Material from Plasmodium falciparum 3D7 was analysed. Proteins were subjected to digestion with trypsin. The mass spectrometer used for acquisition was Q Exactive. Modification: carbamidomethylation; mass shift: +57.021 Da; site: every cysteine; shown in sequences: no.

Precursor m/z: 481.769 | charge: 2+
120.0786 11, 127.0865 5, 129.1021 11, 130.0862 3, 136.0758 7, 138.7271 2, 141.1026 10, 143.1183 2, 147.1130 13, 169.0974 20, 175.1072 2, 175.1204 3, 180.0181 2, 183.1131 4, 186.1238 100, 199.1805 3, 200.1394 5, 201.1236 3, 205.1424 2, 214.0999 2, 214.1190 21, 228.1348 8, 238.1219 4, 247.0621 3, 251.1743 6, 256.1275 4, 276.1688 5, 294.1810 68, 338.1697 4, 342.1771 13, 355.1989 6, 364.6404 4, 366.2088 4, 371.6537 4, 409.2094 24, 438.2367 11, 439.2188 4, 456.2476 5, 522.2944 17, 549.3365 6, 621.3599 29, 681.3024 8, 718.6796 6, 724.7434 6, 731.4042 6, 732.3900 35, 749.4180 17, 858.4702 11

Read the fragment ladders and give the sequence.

Precursor at m/z 481.769 and 2+, hence neutral mass 961.523 Da.

The y series goes from the C-terminus, and its starting value is water plus a proton (19.018):
y1 147.1130: +128.0952 = K
y2 294.1810: +147.0680 = F
y3 409.2094: +115.0284 = D
y4 522.2944: +113.0850 = L/I
y5 621.3599: +99.0655 = V
y6 749.4180: +128.0581 = Q
From the last y ion to the whole peptide (MH+): 213.11 = a gap that fits G + R, or N + V (order open)

Starting from a proton (1.007), the b series reads from the N-terminus:
b2 214.1190: +213.1117 = a gap that fits G + R, or N + V (order open)
b3 342.1771: +128.0581 = Q

Partial sequence: [213.1117 Da]QVLDFK. Read L as L or I.

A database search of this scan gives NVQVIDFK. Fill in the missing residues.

The gap of 213.1117 is NV, calculated 213.111.
Peptide mass: 961.523 Da (calculated).

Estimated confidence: 0.99
Peak labels:
120.08 → immonium F
129.10 → y1-H2O
130.09 → y1-NH3
147.11 → y1
186.12 → a2
200.14 → VQ-CO internal
214.12 → b2
228.13 → VQ internal
276.17 → y2-H2O
294.18 → y2
342.18 → b3
366.21 → y6-H2O 2+
409.21 → y3
456.25 → QVID internal
522.29 → y4
621.36 → y5
731.40 → y6-H2O
732.39 → y6-NH3
749.42 → y6